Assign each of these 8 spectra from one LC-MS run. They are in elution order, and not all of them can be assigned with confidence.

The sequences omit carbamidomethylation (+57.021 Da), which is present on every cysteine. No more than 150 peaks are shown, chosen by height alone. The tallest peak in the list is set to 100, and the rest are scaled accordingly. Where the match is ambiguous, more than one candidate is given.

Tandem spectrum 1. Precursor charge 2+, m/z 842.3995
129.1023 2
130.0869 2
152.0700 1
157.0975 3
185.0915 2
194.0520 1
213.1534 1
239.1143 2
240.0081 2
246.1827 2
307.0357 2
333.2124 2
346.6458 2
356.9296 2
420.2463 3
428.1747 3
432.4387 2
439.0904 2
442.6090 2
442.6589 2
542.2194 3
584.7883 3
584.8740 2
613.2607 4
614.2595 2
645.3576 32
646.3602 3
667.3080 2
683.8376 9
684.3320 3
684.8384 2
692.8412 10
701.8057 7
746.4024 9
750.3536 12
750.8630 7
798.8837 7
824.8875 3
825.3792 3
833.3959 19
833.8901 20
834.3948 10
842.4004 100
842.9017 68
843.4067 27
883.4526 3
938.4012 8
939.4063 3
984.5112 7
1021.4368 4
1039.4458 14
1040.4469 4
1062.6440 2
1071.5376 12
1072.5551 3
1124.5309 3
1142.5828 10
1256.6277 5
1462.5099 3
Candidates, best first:
1) SPDQNASTHTPQSSVK | 99%
Error: -0.9 ppm
Intensity explained: 87%
Peak identities: 246.1827 y2, 333.2124 y3, 420.2463 y4, 645.3576 y6, 746.4024 y7, 883.4526 y8, 984.5112 y9, 1071.5376 y10, 1142.5828 y11, 1256.6277 y12, 692.8412 y13²⁺, 750.3536 y14²⁺, 798.8837 y15²⁺, 185.0915 b2, 428.1747 b4, 542.2194 b5, 613.2607 b6, 938.4012 b9, 1039.4458 b10, 129.1023 y1-H2O, 130.0869 y1-NH3, 683.8376 y13-H2O²⁺, 1021.4368 b10-H2O, 157.0975 a2, 833.3959 precursor-H2O²⁺, 842.4004 precursor²⁺, 239.1143 int. TH, 614.2595 b6 isotope, 646.3602 y6 isotope, 833.8901 precursor-H2O²⁺ isotope, 834.3948 precursor-H2O²⁺ 2nd isotope, 842.9017 precursor²⁺ isotope, 843.4067 precursor²⁺ 2nd isotope, 939.4063 b9 isotope, 1040.4469 b10 isotope

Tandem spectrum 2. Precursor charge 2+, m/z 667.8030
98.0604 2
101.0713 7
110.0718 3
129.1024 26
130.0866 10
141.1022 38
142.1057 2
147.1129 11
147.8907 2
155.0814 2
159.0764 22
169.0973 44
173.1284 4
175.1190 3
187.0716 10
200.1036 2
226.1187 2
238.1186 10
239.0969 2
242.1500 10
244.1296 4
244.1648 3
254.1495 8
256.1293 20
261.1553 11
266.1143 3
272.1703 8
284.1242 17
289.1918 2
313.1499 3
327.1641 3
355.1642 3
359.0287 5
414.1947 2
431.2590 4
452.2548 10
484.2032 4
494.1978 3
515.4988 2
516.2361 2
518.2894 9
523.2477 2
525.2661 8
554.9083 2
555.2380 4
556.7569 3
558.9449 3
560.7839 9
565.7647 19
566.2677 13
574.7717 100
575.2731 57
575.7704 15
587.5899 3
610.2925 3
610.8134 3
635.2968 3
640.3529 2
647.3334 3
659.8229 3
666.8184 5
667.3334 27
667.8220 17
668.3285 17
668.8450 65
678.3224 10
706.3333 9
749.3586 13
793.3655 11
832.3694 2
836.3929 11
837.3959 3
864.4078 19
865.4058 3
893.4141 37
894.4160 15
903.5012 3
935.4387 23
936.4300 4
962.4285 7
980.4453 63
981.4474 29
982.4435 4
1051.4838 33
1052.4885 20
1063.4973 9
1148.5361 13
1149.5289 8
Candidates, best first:
1) DAPASGSACSGLNK | 99%
Error: -1.3 ppm
Intensity explained: 66%
Peak identities: 147.1129 y1, 261.1553 y2, 431.2590 y4, 518.2894 y5, 678.3224 y6, 749.3586 y7, 836.3929 y8, 893.4141 y9, 980.4453 y10, 1051.4838 y11, 1148.5361 y12, 574.7717 y12²⁺, 610.2925 y13²⁺, 187.0716 b2, 284.1242 b3, 355.1642 b4, 129.1024 y1-H2O, 130.0866 y1-NH3, 244.1296 y2-NH3, 962.4285 y10-H2O, 565.7647 y12-H2O²⁺, 266.1143 b3-H2O, 159.0764 a2, 256.1293 a3, 327.1641 a4, 141.1022 int. AP-CO, 169.0973 int. AP, 313.1499 int. PASG, 142.1057 int. AP-CO isotope, 566.2677 y12-H2O²⁺ isotope, 575.2731 y12²⁺ isotope, 575.7704 y12²⁺ 2nd isotope, 837.3959 y8 isotope, 894.4160 y9 isotope, 981.4474 y10 isotope, 982.4435 y10 2nd isotope, 1052.4885 y11 isotope

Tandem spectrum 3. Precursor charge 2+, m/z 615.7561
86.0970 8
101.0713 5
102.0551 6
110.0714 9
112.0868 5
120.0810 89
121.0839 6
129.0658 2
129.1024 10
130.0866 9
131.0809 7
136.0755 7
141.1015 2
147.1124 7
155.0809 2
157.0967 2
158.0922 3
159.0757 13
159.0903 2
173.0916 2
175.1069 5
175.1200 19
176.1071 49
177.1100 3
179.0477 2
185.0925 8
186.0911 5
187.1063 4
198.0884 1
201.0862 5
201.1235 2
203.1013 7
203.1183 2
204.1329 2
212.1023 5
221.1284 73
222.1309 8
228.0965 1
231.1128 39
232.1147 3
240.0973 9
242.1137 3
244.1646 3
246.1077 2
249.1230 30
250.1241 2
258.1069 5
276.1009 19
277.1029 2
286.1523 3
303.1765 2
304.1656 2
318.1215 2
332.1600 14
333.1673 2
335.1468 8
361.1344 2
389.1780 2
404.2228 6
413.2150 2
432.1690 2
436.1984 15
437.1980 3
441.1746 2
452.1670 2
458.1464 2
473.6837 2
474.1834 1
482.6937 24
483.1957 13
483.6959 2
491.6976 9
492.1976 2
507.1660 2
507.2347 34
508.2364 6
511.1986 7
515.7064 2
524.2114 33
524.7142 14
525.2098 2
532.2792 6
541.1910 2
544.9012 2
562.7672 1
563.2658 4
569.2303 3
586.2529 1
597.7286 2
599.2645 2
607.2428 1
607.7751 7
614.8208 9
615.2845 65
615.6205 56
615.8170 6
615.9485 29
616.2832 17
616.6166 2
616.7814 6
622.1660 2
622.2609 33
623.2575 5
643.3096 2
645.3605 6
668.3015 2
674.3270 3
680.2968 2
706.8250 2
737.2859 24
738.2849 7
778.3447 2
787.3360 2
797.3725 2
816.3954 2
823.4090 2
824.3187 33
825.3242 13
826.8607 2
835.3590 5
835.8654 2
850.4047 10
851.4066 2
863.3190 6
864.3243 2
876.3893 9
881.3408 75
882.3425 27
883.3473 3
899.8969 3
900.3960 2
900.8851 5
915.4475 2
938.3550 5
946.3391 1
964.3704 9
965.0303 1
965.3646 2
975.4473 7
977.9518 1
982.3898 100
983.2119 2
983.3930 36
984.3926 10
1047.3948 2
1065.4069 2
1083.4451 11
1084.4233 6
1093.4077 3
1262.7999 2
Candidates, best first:
1) FTTGSDDATCR | 99%
Error: -0.5 ppm
Intensity explained: 58%
Peak identities: 175.1200 y1, 335.1468 y2, 436.1984 y3, 507.2347 y4, 622.2609 y5, 737.2859 y6, 824.3187 y7, 881.3408 y8, 441.1746 y8²⁺, 982.3898 y9, 491.6976 y9²⁺, 1083.4451 y10, 249.1230 b2, 158.0922 y1-NH3, 318.1215 y2-NH3, 432.1690 y8-H2O²⁺, 964.3704 y9-H2O, 482.6937 y9-H2O²⁺, 231.1128 b2-H2O, 332.1600 b3-H2O, 389.1780 b4-H2O, 221.1284 a2, 607.2428 precursor-NH3²⁺, 131.0809 int. TG-CO, 155.0809 int. AT-H2O, 159.0757 int. TG, 173.0916 int. AT, 175.1069 int. TT-CO, 185.0925 int. TT-H2O, 203.1013 int. TT, 228.0965 int. TGS-H2O, 246.1077 int. TGS, 361.1344 int. TGSD, 112.0868 Imm-R-NH3, 120.0810 Imm-F, 121.0839 Imm-F isotope, 222.1309 a2 isotope, 232.1147 b2-H2O isotope, 250.1241 b2 isotope, 437.1980 y3 isotope, 483.1957 y9-H2O²⁺ isotope, 483.6959 y9-H2O²⁺ 2nd isotope, 492.1976 y9²⁺ isotope, 508.2364 y4 isotope, 738.2849 y6 isotope, 825.3242 y7 isotope, 882.3425 y8 isotope, 883.3473 y8 2nd isotope, 983.3930 y9 isotope, 984.3926 y9 2nd isotope

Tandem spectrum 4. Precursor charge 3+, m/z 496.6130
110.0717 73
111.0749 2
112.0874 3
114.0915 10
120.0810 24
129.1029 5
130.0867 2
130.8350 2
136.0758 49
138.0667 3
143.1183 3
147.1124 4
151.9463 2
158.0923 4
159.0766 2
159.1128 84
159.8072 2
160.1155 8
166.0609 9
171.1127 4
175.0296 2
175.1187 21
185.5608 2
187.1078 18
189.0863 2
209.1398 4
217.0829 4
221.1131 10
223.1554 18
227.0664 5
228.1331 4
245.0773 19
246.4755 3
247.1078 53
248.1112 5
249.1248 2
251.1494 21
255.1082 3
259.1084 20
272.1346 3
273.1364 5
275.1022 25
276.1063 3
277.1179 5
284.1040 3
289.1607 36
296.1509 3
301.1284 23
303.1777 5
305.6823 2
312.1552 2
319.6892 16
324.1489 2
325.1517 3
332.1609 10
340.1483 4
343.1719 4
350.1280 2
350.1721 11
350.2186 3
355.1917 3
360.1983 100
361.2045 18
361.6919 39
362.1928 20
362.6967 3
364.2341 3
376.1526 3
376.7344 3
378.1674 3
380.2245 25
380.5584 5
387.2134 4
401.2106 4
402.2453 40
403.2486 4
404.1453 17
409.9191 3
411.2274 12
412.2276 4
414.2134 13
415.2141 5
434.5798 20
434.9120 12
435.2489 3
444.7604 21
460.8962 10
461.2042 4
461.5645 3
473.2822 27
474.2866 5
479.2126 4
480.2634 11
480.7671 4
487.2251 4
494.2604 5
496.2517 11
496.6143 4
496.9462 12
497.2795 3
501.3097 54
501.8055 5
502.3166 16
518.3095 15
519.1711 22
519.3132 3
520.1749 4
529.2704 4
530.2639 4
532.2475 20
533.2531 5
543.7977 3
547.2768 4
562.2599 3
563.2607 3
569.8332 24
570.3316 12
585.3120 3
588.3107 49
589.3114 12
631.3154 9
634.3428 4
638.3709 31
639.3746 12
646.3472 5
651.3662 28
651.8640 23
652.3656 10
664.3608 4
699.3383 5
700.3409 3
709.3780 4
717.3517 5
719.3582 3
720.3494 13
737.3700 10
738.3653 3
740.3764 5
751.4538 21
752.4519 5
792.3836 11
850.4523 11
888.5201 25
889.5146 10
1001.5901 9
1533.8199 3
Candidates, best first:
1) SVYHLHIHVLGGR | 99%
Error: +1.0 ppm
Intensity explained: 52%
Peak identities: 175.1187 y1, 289.1607 y3, 402.2453 y4, 501.3097 y5, 638.3709 y6, 319.6892 y6²⁺, 751.4538 y7, 888.5201 y8, 444.7604 y8²⁺, 1001.5901 y9, 569.8332 y10²⁺, 380.2245 y10³⁺, 651.3662 y11²⁺, 434.5798 y11³⁺, 187.1078 b2, 350.1721 b3, 487.2251 b4, 737.3700 b6, 850.4523 b7, 494.2604 b8²⁺, 543.7977 b9²⁺, 158.0923 y1-NH3, 272.1346 y3-NH3, 332.1609 b3-H2O, 719.3582 b6-H2O, 159.1128 a2, 709.3780 a6, 496.6143 precursor³⁺, 143.1183 int. LG-CO, 171.1127 int. LG, 223.1554 int. HL-CO, 228.1331 int. LGG, 251.1494 int. HL, 273.1364 int. YH-CO, 301.1284 int. YH, 350.2186 int. IHV, 364.2341 int. LHI, 414.2134 int. YHL, 110.0717 Imm-H, 112.0874 Imm-R-NH3, 136.0758 Imm-Y, 111.0749 Imm-H isotope, 160.1155 a2 isotope, 380.5584 y10³⁺ isotope, 403.2486 y4 isotope, 415.2141 int. YHL isotope, 434.9120 y11³⁺ isotope, 435.2489 y11³⁺ 2nd isotope, 502.3166 y5 isotope, 570.3316 y10²⁺ isotope, 639.3746 y6 isotope, 651.8640 y11²⁺ isotope, 652.3656 y11²⁺ 2nd isotope, 752.4519 y7 isotope

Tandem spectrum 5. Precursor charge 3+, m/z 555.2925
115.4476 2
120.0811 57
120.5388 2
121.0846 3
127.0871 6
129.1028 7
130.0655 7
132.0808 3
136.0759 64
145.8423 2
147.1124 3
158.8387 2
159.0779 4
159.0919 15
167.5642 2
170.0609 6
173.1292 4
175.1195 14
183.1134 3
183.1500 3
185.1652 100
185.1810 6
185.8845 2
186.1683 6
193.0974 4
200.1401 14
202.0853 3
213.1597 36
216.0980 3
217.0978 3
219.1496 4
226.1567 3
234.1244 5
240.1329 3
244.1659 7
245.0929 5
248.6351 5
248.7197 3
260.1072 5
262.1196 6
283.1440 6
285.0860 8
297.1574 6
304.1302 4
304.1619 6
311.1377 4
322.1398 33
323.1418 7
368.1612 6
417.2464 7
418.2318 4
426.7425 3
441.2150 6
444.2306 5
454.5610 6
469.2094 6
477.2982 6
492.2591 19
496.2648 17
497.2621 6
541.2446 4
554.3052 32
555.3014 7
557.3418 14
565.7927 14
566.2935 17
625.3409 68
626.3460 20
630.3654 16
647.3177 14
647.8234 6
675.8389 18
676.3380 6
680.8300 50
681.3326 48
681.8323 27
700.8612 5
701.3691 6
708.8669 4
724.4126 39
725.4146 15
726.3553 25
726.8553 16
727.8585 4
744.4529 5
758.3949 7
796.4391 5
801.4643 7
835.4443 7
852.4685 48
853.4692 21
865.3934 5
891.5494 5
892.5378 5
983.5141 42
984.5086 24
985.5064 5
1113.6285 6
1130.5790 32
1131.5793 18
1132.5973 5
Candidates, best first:
1) LVTGYFMQVAHLER | 99%
Error: +0.3 ppm
Intensity explained: 64%
Peak identities: 175.1195 y1, 304.1619 y2, 417.2464 y3, 625.3409 y5, 724.4126 y6, 852.4685 y7, 426.7425 y7²⁺, 983.5141 y8, 492.2591 y8²⁺, 1130.5790 y9, 565.7927 y9²⁺, 647.3177 y10²⁺, 675.8389 y11²⁺, 726.3553 y12²⁺, 213.1597 b2, 835.4443 y7-NH3, 185.1652 a2, 159.0779 int. TG, 260.1072 int. MQ, 283.1440 int. YF-CO, 304.1302 int. TGY-H2O, 311.1377 int. YF, 322.1398 int. TGY, 368.1612 int. GYF, 469.2094 int. TGYF, 120.0811 Imm-F, 136.0759 Imm-Y, 121.0846 Imm-F isotope, 186.1683 a2 isotope, 323.1418 int. TGY isotope, 566.2935 y9²⁺ isotope, 626.3460 y5 isotope, 647.8234 y10²⁺ isotope, 676.3380 y11²⁺ isotope, 725.4146 y6 isotope, 726.8553 y12²⁺ isotope, 853.4692 y7 isotope, 984.5086 y8 isotope, 985.5064 y8 2nd isotope, 1131.5793 y9 isotope

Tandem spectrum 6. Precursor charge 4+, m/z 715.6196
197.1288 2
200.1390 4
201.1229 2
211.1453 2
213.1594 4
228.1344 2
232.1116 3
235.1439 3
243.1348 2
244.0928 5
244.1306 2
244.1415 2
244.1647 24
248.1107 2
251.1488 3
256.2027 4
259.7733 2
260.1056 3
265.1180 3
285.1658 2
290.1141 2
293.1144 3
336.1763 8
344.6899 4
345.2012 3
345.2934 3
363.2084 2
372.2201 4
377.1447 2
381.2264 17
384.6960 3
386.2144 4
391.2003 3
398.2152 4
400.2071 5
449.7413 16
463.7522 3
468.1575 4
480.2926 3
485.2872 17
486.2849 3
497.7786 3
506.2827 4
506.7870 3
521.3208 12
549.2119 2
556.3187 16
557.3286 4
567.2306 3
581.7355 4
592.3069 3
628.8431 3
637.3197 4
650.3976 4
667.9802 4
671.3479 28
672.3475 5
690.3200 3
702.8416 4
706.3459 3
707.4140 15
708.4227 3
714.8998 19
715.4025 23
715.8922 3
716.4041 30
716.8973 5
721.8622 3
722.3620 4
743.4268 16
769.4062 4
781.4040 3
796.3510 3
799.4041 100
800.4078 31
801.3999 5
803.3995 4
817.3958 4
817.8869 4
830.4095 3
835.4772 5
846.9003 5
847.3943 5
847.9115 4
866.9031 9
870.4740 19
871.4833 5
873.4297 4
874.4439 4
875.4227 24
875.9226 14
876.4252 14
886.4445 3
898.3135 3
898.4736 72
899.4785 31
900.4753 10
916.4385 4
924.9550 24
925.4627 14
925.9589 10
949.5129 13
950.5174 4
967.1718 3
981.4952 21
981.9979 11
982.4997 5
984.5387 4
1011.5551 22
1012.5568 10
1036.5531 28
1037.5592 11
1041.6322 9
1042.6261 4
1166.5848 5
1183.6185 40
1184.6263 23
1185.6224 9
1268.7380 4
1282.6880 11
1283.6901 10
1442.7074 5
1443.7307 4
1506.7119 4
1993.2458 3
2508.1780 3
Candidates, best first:
1) RQTVADQVLVGSYCVFSNQGGLVHPK | 99%
Error: -0.2 ppm
Intensity explained: 75%
Peak identities: 244.1647 y2, 381.2264 y3, 480.2926 y4, 650.3976 y6, 707.4140 y7, 835.4772 y8, 949.5129 y9, 1036.5531 y10, 1183.6185 y11, 592.3069 y11²⁺, 1282.6880 y12, 1442.7074 y13, 721.8622 y13²⁺, 803.3995 y14²⁺, 846.9003 y15²⁺, 875.4227 y16²⁺, 924.9550 y17²⁺, 981.4952 y18²⁺, 285.1658 b2, 386.2144 b3, 485.2872 b4, 556.3187 b5, 671.3479 b6, 336.1763 b6²⁺, 799.4041 b7, 400.2071 b7²⁺, 898.4736 b8, 449.7413 b8²⁺, 1011.5551 b9, 506.2827 b9²⁺, 1166.5848 y11-NH3, 866.9031 y16-NH3²⁺, 916.4385 y17-NH3²⁺, 391.2003 b7-H2O²⁺, 830.4095 b15-NH3²⁺, 870.4740 a8, 200.1390 int. QV-CO, 201.1229 int. TV, 213.1594 int. VL, 228.1344 int. QV, 232.1116 int. CV-CO, 244.0928 int. DQ, 244.1306 int. VGS, 260.1056 int. CV, 468.1575 int. GSYC, 506.7870 b9²⁺ isotope, 672.3475 b6 isotope, 708.4227 y7 isotope, 722.3620 y13²⁺ isotope, 800.4078 b7 isotope, 847.3943 y15²⁺ isotope, 871.4833 a8 isotope, 875.9226 y16²⁺ isotope, 876.4252 y16²⁺ 2nd isotope, 899.4785 b8 isotope, 900.4753 b8 2nd isotope, 925.4627 y17²⁺ isotope, 925.9589 y17²⁺ 2nd isotope, 950.5174 y9 isotope, 981.9979 y18²⁺ isotope, 982.4997 y18²⁺ 2nd isotope, 1012.5568 b9 isotope, 1037.5592 y10 isotope, 1184.6263 y11 isotope, 1185.6224 y11 2nd isotope, 1283.6901 y12 isotope

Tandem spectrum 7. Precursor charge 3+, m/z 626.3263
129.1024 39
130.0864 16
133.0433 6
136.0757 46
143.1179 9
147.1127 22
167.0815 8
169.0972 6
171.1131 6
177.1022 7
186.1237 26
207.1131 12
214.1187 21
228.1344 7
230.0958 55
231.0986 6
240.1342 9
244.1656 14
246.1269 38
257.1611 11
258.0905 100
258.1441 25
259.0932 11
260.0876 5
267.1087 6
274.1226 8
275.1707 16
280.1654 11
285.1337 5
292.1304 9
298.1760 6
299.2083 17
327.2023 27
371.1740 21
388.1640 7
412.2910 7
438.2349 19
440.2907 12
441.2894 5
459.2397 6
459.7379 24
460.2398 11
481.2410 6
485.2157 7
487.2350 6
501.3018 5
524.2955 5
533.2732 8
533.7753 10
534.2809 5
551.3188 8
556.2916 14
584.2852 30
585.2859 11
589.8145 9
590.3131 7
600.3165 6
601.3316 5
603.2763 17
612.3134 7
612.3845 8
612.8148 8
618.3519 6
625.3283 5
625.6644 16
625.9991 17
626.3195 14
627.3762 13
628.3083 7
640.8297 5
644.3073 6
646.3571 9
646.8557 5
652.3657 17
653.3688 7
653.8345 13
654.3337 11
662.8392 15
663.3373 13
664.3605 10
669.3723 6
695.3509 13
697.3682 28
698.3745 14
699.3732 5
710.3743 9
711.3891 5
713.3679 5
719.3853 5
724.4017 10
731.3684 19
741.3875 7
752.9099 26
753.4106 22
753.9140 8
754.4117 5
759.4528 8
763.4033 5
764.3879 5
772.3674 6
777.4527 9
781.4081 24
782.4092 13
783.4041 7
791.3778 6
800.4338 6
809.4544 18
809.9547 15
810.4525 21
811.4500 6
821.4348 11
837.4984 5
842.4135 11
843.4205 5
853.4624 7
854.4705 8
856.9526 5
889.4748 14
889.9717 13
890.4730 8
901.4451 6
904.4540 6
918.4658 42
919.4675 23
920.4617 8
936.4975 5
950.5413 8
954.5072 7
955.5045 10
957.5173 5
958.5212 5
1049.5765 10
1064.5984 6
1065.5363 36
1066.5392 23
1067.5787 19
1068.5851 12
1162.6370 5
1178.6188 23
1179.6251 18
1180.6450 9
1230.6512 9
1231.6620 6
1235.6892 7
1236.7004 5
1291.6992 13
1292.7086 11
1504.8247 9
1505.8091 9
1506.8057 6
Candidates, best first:
1) [Carbamyl]-Q[Deamidated]SIGGVILFHETLYQK | 80%
2) [Carbamyl]-QSIGGVILFHETLYQK picked at isotope +1 | 10%
Peak identities, taking the likeliest candidate: 147.1127 y1, 275.1707 y2, 438.2349 y3, 551.3188 y4, 652.3657 y5, 781.4081 y6, 918.4658 y7, 459.7379 y7²⁺, 1065.5363 y8, 533.2732 y8²⁺, 1178.6188 y9, 589.8145 y9²⁺, 1291.6992 y10, 646.3571 y10²⁺, 724.4017 y12²⁺, 1504.8247 y13, 752.9099 y13²⁺, 809.4544 y14²⁺, 260.0876 b2, 129.1024 y1-H2O, 130.0864 y1-NH3, 257.1611 y2-H2O, 258.1441 y2-NH3, 763.4033 y6-H2O, 764.3879 y6-NH3, 901.4451 y7-NH3, 214.1187 int. GGV, 228.1344 int. IGG, 327.2023 int. IGGV, 481.2410 int. HETL, 136.0757 Imm-Y, 460.2398 y7²⁺ isotope, 533.7753 y8²⁺ isotope, 534.2809 y8²⁺ 2nd isotope, 590.3131 y9²⁺ isotope, 646.8557 y10²⁺ isotope, 653.3688 y5 isotope, 753.4106 y13²⁺ isotope, 753.9140 y13²⁺ 2nd isotope, 754.4117 y13²⁺ 3rd isotope, 782.4092 y6 isotope, 809.9547 y14²⁺ isotope, 810.4525 y14²⁺ 2nd isotope, 919.4675 y7 isotope, 1066.5392 y8 isotope, 1179.6251 y9 isotope, 1292.7086 y10 isotope

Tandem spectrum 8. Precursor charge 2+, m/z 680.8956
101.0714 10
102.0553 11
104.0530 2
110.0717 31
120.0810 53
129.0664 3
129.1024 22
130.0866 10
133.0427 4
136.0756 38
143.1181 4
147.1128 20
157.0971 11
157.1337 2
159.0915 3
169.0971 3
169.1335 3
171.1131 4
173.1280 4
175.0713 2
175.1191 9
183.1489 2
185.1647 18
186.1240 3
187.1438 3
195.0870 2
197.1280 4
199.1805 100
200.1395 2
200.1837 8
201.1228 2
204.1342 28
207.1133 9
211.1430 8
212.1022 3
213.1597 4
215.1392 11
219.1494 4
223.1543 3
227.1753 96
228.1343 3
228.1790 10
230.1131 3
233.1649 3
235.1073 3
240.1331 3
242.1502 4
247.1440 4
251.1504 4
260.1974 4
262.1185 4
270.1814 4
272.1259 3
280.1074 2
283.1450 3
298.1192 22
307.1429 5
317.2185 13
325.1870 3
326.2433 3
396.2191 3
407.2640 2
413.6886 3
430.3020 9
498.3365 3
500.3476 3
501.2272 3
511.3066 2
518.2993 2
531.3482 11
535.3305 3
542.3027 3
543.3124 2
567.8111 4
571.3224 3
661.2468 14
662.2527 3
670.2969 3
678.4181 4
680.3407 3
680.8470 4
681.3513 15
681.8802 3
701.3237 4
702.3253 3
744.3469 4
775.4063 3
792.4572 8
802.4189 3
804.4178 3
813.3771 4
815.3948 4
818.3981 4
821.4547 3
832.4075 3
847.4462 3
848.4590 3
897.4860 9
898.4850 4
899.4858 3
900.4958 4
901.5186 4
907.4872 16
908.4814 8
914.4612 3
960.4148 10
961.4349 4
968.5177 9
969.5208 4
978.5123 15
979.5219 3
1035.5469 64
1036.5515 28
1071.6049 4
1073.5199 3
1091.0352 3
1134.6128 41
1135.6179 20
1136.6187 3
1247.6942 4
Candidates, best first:
1) LLVGADNFTLLGK | 99%
Error: +0.3 ppm
Intensity explained: 61%
Peak identities: 147.1128 y1, 204.1342 y2, 317.2185 y3, 430.3020 y4, 531.3482 y5, 678.4181 y6, 792.4572 y7, 907.4872 y8, 1035.5469 y10, 1134.6128 y11, 567.8111 y11²⁺, 1247.6942 y12, 227.1753 b2, 326.2433 b3, 129.1024 y1-H2O, 130.0866 y1-NH3, 186.1240 y2-H2O, 914.4612 b9-NH3, 199.1805 a2, 101.0714 int. GA-CO, 129.0664 int. GA, 143.1181 int. LG-CO, 157.0971 int. VG, 171.1131 int. LG, 185.1647 int. LV-CO, 187.1438 int. TL-CO, 197.1280 int. TL-H2O, 213.1597 int. LV, 215.1392 int. TL, 228.1343 int. VGA, 262.1185 int. NF, 270.1814 int. LVG, 120.0810 Imm-F, 200.1837 a2 isotope, 228.1790 b2 isotope, 1036.5515 y10 isotope, 1135.6179 y11 isotope, 1136.6187 y11 2nd isotope
Probable second peptide in the scan: HILYGCSELFNATQFIK (3+), giving 251.1504 b2, 260.1974 y2, 407.2640 y3, 744.3469 b6, 821.4547 y7, 968.5177 y8

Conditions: Sampled organism(s): Homo sapiens. Conditions of this sample: run type: fraction series; strain: Hep3B; material: cells; health: hepatocellular carcinoma; method: Q Exactive, data-dependent LC-MS/MS; fraction: fraction 17. Fragmentation type: HCD.